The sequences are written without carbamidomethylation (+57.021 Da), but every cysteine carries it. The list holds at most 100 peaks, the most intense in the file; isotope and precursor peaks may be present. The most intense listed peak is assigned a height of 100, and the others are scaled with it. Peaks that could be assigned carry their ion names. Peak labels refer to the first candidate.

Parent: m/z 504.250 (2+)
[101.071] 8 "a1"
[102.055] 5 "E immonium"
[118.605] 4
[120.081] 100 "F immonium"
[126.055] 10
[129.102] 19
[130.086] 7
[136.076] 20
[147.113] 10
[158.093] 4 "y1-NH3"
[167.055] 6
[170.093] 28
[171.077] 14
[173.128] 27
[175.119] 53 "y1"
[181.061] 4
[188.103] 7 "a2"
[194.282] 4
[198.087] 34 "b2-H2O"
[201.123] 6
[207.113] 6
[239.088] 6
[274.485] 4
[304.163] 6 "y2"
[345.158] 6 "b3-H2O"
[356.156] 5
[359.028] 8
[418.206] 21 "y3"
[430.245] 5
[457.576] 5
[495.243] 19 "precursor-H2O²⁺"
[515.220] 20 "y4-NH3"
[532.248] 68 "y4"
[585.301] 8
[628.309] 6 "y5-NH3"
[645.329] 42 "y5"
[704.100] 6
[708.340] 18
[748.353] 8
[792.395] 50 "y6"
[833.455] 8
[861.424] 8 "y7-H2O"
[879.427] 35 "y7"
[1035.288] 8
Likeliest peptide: QSFLNNER (secure, 99%)
Mods: none; Elemental formula: C42H66N14O15; Explained intensity: 66%; Source protein: Uncharacterized protein (TPE_1910, S6A8T4); Residues: 99-106; Precursor neutral mass: 1006.485 Da; Stretches of unproven order: none

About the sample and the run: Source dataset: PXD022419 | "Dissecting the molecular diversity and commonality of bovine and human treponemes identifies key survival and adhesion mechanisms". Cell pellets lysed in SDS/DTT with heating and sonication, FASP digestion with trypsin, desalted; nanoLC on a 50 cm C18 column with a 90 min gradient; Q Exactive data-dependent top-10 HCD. Experimental condition: organism: Treponema pedis; material: cell pellet. The digest was prepared with trypsin. Instrument: Q Exactive.